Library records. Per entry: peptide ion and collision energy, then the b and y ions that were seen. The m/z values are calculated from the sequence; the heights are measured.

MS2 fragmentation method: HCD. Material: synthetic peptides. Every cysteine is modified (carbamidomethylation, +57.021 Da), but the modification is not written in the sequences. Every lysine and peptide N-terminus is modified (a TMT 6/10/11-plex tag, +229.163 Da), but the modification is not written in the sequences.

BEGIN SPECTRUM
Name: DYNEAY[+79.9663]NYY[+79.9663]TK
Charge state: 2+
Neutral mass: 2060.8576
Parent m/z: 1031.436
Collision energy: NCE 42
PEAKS
345.197 = 100 <b1>
376.276 = 53 <y1>
477.323 = 36 <y2>
508.260 = 29 <b2>
622.303 = 40 <b3>
720.353 = 14 <y3>
751.346 = 49 <b4>
822.383 = 32 <b5>
883.416 = 9 <y4>
997.459 = 4 <y5>
1065.413 = 7 <b6>
1179.456 = 7 <b7>
END SPECTRUM

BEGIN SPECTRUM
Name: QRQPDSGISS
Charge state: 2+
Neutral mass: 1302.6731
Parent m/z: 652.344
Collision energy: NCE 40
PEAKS
106.050 = 6 <y1>
193.082 = 31 <y2>
427.738 = 100 <b5++>
471.254 = 9 <b6++>
499.764 = 63 <b7++>
514.330 = 11 <b2>
556.307 = 17 <b8++>
599.823 = 13 <b9++>
854.468 = 13 <b5>
941.500 = 5 <b6>
998.522 = 29 <b7>
END SPECTRUM

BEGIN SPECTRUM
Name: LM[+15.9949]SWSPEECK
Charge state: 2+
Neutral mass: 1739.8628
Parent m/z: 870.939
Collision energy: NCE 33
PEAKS
343.254 = 66 <b1>
376.276 = 28 <y1>
446.226 = 3 <y5++>
490.290 = 18 <b2>
536.306 = 37 <y2>
577.322 = 12 <b3>
665.349 = 26 <y3>
763.401 = 15 <b4>
794.392 = 8 <y4>
850.433 = 20 <b5>
891.444 = 100 <y5>
978.476 = 48 <y6>
1076.528 = 3 <b7>
1164.556 = 20 <y7>
1205.571 = 5 <b8>
1251.588 = 17 <y8>
1398.623 = 3 <y9>
END SPECTRUM

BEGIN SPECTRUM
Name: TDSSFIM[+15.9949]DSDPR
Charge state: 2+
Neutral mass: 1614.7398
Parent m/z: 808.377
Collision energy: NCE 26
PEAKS
175.119 = 2 <y1>
272.172 = 100 <y2>
446.245 = 4 <b2>
474.231 = 3 <y4>
767.377 = 2 <b5>
880.461 = 2 <b6>
1142.524 = 3 <b8>
1344.583 = 26 <b10>
END SPECTRUM

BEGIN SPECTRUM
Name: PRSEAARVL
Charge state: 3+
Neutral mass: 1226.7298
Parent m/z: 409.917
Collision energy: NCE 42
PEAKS
132.102 = 31 <y1>
231.170 = 24 <y2>
242.166 = 55 <b2++>
285.682 = 7 <b3++>
350.203 = 98 <b4++>
385.722 = 65 <b5++>
387.271 = 16 <y3>
421.240 = 66 <b6++>
451.264 = 4 <y8++>
458.309 = 56 <y4>
529.346 = 100 <y5>
570.356 = 4 <b3>
658.388 = 25 <y6>
699.399 = 15 <b4>
745.420 = 45 <y7>
770.436 = 19 <b5>
841.473 = 16 <b6>
END SPECTRUM

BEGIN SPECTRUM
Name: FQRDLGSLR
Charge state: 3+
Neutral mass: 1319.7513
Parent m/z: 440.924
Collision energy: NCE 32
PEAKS
175.119 = 81 <y1>
288.203 = 6 <y2>
331.203 = 19 <b3++>
375.235 = 12 <y3>
388.716 = 56 <b4++>
432.257 = 100 <y4>
473.769 = 19 <b6++>
505.297 = 38 <b2>
517.285 = 100 <b7++>
545.341 = 75 <y5>
573.827 = 44 <b8++>
660.367 = 69 <y6>
1033.563 = 6 <b7>
END SPECTRUM

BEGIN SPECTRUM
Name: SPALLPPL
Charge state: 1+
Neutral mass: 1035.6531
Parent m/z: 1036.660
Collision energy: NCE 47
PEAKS
229.155 = 64 <y2>
317.202 = 84 <b1>
326.207 = 10 <y3>
414.255 = 14 <b2>
439.292 = 2 <y4>
485.292 = 100 <b3>
552.376 = 2 <y5>
598.376 = 13 <b4>
END SPECTRUM

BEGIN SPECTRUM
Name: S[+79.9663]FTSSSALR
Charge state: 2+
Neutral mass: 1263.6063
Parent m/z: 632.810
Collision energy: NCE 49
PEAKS
175.119 = 100 <y1>
288.203 = 7 <y2>
359.240 = 7 <y3>
397.169 = 8 <b1>
446.272 = 16 <y4>
533.304 = 4 <y5>
620.336 = 7 <y6>
721.384 = 14 <y7>
END SPECTRUM

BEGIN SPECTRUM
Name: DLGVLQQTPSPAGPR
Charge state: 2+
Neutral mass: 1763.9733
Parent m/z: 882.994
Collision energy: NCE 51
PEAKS
175.119 = 12 <y1>
272.172 = 5 <y2>
329.193 = 6 <y3>
345.197 = 100 <b1>
400.230 = 2 <y4>
458.281 = 28 <b2>
497.283 = 10 <y5>
515.303 = 81 <b3>
584.315 = 1 <y6>
614.371 = 39 <b4>
681.368 = 7 <y7>
727.455 = 12 <b5>
855.514 = 4 <b6>
END SPECTRUM

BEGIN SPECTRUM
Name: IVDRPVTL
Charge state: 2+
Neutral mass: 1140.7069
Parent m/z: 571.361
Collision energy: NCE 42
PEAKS
132.102 = 14 <y1>
233.150 = 55 <y2>
332.218 = 1 <y3>
343.254 = 72 <b1>
357.229 = 68 <b4++>
405.755 = 8 <b5++>
429.271 = 24 <y4>
442.323 = 72 <b2>
455.290 = 16 <b6++>
505.813 = 12 <b7++>
557.350 = 100 <b3>
585.372 = 78 <y5>
700.399 = 11 <y6>
713.451 = 5 <b4>
799.467 = 41 <y7>
END SPECTRUM

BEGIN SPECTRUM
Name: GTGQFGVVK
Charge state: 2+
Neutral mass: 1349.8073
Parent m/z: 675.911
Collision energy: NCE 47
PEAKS
287.192 = 63 <b1>
316.221 = 7 <y4++>
376.276 = 100 <y1>
388.239 = 35 <b2>
445.261 = 43 <b3>
475.344 = 45 <y2>
573.319 = 70 <b4>
574.413 = 8 <y3>
631.434 = 18 <y4>
720.388 = 25 <b5>
777.409 = 58 <b6>
876.478 = 18 <b7>
963.582 = 2 <y7>
975.546 = 3 <b8>
END SPECTRUM